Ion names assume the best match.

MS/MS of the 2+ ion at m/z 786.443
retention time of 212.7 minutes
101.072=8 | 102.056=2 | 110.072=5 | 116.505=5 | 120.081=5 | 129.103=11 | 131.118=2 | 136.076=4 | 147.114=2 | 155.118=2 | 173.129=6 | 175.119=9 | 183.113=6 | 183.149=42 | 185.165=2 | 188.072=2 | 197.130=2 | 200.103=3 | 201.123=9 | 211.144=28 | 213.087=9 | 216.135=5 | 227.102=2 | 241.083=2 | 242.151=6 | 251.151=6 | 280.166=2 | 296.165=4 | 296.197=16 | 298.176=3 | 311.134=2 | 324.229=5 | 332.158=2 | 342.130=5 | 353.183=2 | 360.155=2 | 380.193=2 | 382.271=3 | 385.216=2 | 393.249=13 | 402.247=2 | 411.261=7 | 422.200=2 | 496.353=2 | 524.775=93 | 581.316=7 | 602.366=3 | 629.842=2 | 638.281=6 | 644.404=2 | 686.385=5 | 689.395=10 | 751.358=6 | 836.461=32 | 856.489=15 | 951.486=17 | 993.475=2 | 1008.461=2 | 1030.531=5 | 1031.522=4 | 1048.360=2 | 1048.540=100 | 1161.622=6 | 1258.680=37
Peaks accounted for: 175.119 y1 +R | 402.247 y3 +NL | 602.366 y5 +SL | 689.395 y6 +S | 836.461 y7 +F | 951.486 y8 +N[Deamidated] | 1048.540 y9 +P | 524.775 y9^2+ | 1161.622 y10 +L | 581.316 y10^2+ | 1258.680 y11 +P | 629.842 y11^2+ | 686.385 y12^2+ +L | 201.123 b2 +IS | 411.261 b4 +LP | 385.216 y3-17 | 1030.531 y9-18 | 1031.522 y9-17 | 183.113 b2-18 | 296.197 b3-18 | 393.249 b4-18 | 173.129 a2 | 183.149 LP-28 internal | 211.144 LP internal | 213.087 PN[Deamidated] internal | 280.166 SLP-18 internal | 298.176 SLP internal | 324.229 LPL internal | 360.155 PN[Deamidated]F internal | 120.081 imm. F
ID: ISLPLPN[Deamidated]FSSLNLR (confidence 0.99)
Calculated monoisotopic mass: 1570.8719 Da
Intensity explained: 79%
Source protein: Vimentin (VIM, P08670)
Measured neutral mass: 1570.871 Da
Order taken from the database: I1-S2, S10-L11, N12-L13

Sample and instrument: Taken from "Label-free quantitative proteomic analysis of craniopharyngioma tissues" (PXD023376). Biological source: Homo sapiens. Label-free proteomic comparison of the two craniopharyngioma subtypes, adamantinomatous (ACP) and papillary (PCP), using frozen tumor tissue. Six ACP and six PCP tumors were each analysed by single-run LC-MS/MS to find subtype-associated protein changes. enzyme=trypsin. Acquisition: HCD on Q Exactive Plus.